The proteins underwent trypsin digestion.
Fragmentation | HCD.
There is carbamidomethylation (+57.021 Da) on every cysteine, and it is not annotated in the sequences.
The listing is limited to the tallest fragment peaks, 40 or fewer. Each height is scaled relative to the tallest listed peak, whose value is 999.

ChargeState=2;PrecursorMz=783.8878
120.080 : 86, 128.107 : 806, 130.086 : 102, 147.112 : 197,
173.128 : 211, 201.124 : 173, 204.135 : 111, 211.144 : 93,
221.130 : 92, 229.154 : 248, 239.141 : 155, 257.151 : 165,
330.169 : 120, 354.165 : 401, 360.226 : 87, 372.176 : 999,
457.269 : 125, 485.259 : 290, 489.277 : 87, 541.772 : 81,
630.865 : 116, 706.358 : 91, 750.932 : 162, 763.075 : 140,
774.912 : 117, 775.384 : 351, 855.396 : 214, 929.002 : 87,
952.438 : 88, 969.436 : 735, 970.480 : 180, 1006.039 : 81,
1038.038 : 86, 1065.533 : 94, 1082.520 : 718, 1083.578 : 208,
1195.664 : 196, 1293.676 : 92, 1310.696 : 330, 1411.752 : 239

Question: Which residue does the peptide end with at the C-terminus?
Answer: Lysine [K].

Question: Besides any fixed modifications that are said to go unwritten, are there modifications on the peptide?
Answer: Yes, the following: acetylation on the N-terminus.

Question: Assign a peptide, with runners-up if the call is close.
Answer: [Acetyl]-LTDIINNDHENVK (confident, 99%)

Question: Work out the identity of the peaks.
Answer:
147.112,y1
360.226,y3
855.396,y7
969.436,y8
1082.520,y9
541.772,y9^2
706.358,y12^2
257.151,b2
372.176,b3
485.259,b4
130.086,y1-NH3
239.141,b2-H2O
354.165,b3-H2O
128.107,a1
229.154,a2
457.269,a4
775.384,precursor-NH3^2

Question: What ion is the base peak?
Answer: Identity of m/z 372.176: b3 - the first 3 residues (LTD), charge 1+.